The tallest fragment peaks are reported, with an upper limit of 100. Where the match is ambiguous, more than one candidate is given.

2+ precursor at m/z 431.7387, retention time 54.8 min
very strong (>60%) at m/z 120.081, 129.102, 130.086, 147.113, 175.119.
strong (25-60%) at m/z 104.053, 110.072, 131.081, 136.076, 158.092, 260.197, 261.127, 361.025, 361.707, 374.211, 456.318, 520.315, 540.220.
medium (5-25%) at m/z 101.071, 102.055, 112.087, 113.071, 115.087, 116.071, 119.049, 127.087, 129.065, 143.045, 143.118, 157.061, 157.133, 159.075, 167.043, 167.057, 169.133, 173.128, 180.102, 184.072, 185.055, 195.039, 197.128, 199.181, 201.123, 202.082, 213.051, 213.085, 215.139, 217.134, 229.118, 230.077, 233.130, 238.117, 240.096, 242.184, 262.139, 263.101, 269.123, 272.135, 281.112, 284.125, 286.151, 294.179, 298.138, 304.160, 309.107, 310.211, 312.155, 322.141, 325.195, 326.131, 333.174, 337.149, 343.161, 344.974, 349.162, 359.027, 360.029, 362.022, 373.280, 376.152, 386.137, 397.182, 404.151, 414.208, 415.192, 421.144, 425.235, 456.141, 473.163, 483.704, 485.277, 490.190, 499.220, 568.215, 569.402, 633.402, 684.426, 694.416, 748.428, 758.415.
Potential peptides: {"NLDM[+15.9949]ILK": "60%", "NDLM[+15.9949]ILK": "40%"}
The peaks leave doubt about the order of one residue pair.
Precursor neutral mass: 861.463 Da
Peak annotations, assuming the first: y_1 (147.113); y_2 (260.197); y_3 (373.280); y_4 (520.315); y_6 (748.428); b_3 (343.161); y_1-H2O (129.102); y_1-NH3 (130.086); y_2-H2O (242.184); y_4-CH4SO (456.318); y_6-CH4SO (684.426); b_3-NH3 (326.131); internal M[+15.9949]IL (374.211); internal LDM[+15.9949] (376.152); imm M (104.053)

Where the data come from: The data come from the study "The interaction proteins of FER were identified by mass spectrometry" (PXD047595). This one is from Arabidopsis thaliana. Experimental condition: genotype: FER-GFP transgenic; treatment: FER-GFP pull-down. Digested with trypsin. These are HCD spectra acquired on Q Exactive Plus.